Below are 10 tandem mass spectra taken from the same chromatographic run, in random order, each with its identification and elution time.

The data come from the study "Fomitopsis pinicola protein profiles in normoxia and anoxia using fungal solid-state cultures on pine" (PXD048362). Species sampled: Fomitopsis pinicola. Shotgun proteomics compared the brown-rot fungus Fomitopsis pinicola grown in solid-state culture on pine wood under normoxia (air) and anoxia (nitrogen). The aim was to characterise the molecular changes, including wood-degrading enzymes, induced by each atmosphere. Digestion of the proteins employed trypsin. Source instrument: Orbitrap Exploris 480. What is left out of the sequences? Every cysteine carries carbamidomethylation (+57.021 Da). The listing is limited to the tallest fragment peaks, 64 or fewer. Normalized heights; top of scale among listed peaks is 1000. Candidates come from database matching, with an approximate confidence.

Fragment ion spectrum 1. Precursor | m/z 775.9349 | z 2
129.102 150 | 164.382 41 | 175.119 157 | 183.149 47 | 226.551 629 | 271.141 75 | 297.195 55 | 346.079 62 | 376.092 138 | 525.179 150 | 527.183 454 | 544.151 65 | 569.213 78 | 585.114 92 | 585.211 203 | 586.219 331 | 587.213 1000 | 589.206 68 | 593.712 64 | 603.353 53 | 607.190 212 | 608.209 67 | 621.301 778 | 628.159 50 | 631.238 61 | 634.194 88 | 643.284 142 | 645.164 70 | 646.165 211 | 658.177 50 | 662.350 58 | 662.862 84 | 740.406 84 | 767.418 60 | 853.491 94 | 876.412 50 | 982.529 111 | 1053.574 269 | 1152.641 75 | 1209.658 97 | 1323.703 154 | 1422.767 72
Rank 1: KVNGVAELHSELVR (confident, 99%)
Matched peaks: 175.119 y1+, 603.353 y5+, 740.406 y6+, 853.491 y7+, 982.529 y8+, 1053.574 y9+, 1152.641 y10+, 1209.658 y11+, 1323.703 y12+, 662.350 y12++, 1422.767 y13+, 767.418 precursor-NH3++
Eluted at 29.7 min

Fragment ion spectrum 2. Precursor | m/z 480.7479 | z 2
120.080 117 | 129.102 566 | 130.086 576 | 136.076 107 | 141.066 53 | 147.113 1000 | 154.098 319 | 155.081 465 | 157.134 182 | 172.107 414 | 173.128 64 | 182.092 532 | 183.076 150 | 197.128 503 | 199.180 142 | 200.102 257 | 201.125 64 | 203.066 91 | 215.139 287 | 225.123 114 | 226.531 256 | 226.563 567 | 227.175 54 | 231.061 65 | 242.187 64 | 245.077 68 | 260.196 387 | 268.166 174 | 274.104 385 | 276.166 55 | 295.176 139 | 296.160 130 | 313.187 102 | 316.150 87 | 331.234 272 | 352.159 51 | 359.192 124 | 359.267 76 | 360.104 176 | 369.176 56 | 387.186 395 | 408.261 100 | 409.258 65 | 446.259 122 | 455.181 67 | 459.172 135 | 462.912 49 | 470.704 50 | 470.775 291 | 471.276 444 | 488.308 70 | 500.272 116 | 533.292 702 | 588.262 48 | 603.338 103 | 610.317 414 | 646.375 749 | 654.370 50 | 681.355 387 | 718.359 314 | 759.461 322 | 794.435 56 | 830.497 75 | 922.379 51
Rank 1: ELDDEVLK (confident, 99%)
Matched peaks: 147.113 y1+, 260.196 y2+, 359.267 y3+, 488.308 y4+, 603.338 y5+, 718.359 y6+, 129.102 y1-H2O+, 130.086 y1-NH3+, 242.187 y2-H2O+, 471.276 y4-NH3+, 225.123 b2-H2O+, 455.181 b4-H2O+, 215.139 a2+, 360.104 internal-DDE, 459.172 internal-DDEV
Apparently also in the isolation window: QAILSDAIK/2 at m/z 479.78, with 200.102 b2+, 313.187 b3+, 331.234 y3+, 446.259 y4+, 533.292 y5+, 646.375 y6+, 759.461 y7+, 830.497 y8+
Eluted at 38.8 min

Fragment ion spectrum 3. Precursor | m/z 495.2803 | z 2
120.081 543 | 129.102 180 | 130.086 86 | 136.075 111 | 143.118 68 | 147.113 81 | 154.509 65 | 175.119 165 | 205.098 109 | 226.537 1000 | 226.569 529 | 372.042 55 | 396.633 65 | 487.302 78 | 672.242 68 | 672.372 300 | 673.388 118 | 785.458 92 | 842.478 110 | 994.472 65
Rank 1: FGLGQLAQR (confident, 99%)
Matched peaks: 175.119 y1+, 487.302 y4+, 672.372 y6+, 785.458 y7+, 842.478 y8+, 205.098 b2+, 120.081 immonium F
Eluted at 50.7 min

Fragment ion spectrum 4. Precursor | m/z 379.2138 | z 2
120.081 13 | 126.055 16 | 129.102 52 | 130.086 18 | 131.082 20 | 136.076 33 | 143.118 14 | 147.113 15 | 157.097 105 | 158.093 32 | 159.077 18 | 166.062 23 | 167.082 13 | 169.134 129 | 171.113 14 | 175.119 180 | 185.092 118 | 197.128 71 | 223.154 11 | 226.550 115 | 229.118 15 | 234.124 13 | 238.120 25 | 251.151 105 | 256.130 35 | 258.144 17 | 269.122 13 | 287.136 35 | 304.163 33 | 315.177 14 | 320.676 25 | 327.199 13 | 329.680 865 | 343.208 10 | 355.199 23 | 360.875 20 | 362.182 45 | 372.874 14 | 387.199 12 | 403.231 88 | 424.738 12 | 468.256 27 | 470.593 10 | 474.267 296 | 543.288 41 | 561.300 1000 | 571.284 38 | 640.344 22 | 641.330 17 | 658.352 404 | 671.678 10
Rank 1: VPSAVER (confident, 99%)
Matched peaks: 175.119 y1+, 304.163 y2+, 403.231 y3+, 474.267 y4+, 561.300 y5+, 658.352 y6+, 329.680 y6++, 197.128 b2+, 355.199 b4+, 158.093 y1-NH3+, 287.136 y2-NH3+, 543.288 y5-H2O+, 640.344 y6-H2O+, 641.330 y6-NH3+, 320.676 y6-H2O++, 169.134 a2+, 131.082 internal-SA-CO, 143.118 internal-AV-CO, 157.097 internal-PS-CO, 159.077 internal-SA, 167.082 internal-PS-H2O, 171.113 internal-AV, 185.092 internal-PS, 229.118 internal-VE, 238.120 internal-PSA-H2O, 256.130 internal-PSA, 258.144 internal-SAV
Eluted at 13.4 min

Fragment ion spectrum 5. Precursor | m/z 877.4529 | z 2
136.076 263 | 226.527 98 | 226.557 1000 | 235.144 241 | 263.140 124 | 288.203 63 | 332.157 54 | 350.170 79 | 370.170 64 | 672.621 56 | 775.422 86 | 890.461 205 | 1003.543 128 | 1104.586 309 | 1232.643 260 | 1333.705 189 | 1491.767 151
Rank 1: YVSATGATLDDTTGLLR (confident, 99%)
Matched peaks: 288.203 y2+, 775.422 y7+, 890.461 y8+, 1003.543 y9+, 1104.586 y10+, 1232.643 y12+, 1333.705 y13+, 1491.767 y15+, 263.140 b2+, 350.170 b3+, 332.157 b3-H2O+, 235.144 a2+, 136.076 immonium Y
Eluted at 68.5 min

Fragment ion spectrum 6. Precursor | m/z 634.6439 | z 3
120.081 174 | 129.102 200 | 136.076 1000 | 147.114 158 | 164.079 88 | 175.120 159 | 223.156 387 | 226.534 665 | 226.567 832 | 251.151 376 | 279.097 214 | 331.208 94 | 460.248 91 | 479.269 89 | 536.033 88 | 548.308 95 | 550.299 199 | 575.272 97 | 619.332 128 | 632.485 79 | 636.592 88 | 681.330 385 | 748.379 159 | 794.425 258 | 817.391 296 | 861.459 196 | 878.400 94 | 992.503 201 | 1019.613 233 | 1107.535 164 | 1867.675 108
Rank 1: HLDLAMIYQNQDEVGR (confident, 99%)
Matched peaks: 175.120 y1+, 331.208 y3+, 460.248 y4+, 575.272 y5+, 817.391 y7+, 251.151 b2+, 479.269 b4+, 550.299 b5+, 681.330 b6+, 794.425 b7+, 223.156 a2+, 136.076 immonium Y
Eluted at 63.0 min

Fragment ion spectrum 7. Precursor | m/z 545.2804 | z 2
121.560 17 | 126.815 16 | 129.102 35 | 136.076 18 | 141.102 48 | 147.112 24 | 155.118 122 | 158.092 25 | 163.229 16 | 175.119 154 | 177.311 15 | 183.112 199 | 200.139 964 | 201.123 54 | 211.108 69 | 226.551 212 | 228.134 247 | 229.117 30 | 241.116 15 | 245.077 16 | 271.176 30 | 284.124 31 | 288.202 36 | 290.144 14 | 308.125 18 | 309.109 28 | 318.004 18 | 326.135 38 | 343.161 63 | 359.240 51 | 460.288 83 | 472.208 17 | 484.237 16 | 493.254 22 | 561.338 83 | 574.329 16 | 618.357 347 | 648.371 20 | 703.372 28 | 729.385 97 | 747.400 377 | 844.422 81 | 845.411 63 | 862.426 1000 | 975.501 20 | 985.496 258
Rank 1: NLDEGTTALR (confident, 99%)
Matched peaks: 175.119 y1+, 288.202 y2+, 359.240 y3+, 460.288 y4+, 561.338 y5+, 618.357 y6+, 747.400 y7+, 862.426 y8+, 228.134 b2+, 343.161 b3+, 472.208 b4+, 158.092 y1-NH3+, 271.176 y2-NH3+, 729.385 y7-H2O+, 844.422 y8-H2O+, 211.108 b2-NH3+, 326.135 b3-NH3+, 200.139 a2+, 201.123 internal-LD-CO, 229.117 internal-LD, 245.077 internal-DE
Eluted at 27.4 min

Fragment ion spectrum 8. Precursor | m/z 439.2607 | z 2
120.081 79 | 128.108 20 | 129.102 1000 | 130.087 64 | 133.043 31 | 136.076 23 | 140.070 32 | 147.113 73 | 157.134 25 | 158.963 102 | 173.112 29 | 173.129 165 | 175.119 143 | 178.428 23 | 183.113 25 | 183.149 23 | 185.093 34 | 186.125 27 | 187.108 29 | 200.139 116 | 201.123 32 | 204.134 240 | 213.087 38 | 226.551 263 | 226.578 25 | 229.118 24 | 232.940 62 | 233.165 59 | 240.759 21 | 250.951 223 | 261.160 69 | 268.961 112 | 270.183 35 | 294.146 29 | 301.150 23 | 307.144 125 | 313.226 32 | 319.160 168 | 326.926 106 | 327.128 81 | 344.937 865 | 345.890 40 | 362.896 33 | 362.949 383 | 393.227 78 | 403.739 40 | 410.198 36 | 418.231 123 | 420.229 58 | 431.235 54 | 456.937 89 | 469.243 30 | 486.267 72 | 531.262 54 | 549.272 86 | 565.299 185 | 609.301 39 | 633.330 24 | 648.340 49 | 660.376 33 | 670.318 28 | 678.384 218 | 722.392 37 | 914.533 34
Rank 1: AKLFVDGK (confident, 99%)
Matched peaks: 147.113 y1+, 204.134 y2+, 319.160 y3+, 418.231 y4+, 565.299 y5+, 678.384 y6+, 403.739 y7++, 200.139 b2+, 313.226 b3+, 129.102 y1-H2O+, 130.087 y1-NH3+, 186.125 y2-H2O+, 187.108 y2-NH3+, 301.150 y3-H2O+, 660.376 y6-H2O+, 183.113 b2-NH3+, 120.081 immonium F
Eluted at 20.1 min

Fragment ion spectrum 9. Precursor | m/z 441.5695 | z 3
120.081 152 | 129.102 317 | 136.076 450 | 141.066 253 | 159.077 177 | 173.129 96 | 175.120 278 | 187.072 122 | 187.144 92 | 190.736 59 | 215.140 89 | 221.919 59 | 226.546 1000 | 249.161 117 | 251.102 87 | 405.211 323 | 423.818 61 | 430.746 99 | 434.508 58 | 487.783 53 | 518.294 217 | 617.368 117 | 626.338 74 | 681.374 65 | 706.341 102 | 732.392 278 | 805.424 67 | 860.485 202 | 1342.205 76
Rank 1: ADYIKDVLTER (confident, 99%)
Matched peaks: 175.120 y1+, 405.211 y3+, 518.294 y4+, 617.368 y5+, 732.392 y6+, 860.485 y7+, 430.746 y7++, 626.338 y10++, 187.072 b2+, 706.341 b6+, 805.424 b7+, 159.077 a2+, 187.144 internal-LT-CO, 215.140 internal-LT, 136.076 immonium Y
Eluted at 52.2 min

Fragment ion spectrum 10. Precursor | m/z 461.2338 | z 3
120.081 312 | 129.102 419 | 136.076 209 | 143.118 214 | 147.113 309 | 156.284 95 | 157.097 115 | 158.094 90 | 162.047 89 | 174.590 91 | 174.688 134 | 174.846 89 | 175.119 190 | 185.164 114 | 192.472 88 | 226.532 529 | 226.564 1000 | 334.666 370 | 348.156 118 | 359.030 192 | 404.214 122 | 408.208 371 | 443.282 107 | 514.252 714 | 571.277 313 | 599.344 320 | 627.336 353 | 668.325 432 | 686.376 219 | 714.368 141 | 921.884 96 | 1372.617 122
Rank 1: RGWGGLSPYSSSK (confident, 99%)
Matched peaks: 147.113 y1+, 408.208 y4+, 571.277 y5+, 668.325 y6+, 334.666 y6++, 514.252 b5+, 627.336 b6+, 714.368 b7+, 129.102 y1-H2O+, 599.344 a6+, 686.376 a7+, 348.156 internal-SPY, 136.076 immonium Y
Eluted at 33.1 min